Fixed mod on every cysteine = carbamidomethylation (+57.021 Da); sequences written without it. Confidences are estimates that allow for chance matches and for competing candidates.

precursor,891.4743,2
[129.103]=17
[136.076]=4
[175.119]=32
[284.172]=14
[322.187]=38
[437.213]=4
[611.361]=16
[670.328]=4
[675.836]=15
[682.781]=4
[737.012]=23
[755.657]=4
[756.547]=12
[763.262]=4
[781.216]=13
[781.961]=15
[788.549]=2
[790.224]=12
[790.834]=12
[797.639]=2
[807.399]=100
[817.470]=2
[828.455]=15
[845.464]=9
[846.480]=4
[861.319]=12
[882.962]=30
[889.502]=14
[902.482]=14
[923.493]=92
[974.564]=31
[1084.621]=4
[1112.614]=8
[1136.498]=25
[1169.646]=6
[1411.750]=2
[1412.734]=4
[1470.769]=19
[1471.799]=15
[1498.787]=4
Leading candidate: RGGQVIYAGPLGQNSHK (0.90)
PTMs: none
Theoretical neutral mass: 1780.9333 Da
Matched intensity: 20%
Cleavages seen: 7 of 16
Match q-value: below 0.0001
Measured neutral mass: 1780.934 Da
Assigned peaks:
- 129.10: y1-H2O
- 136.08: immonium Y
- 284.17: y2
- 611.36: b6
- 670.33: y6
- 817.47: a8
- 845.46: b8
- 882.96: parent-NH3++
- 902.48: b9
- 1084.62: a11
- 1112.61: b11
- 1169.65: b12
- 1411.75: b14
- 1498.79: b15

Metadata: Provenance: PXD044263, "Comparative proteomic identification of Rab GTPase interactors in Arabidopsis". The sample is from Arabidopsis thaliana. The sample: strain: Col-0; material: roots; treatment: naphthyl acetic acid; dose: 5 µM; time: 3 days after treatment (17 days growth); medium: 0.3x Murashige and Skoog, 1% sucrose, liquid; extract: anti-GFP co-immunoprecipitation of crosslinked microsomes. Enzyme: trypsin. Acquisition instrument: Q Exactive.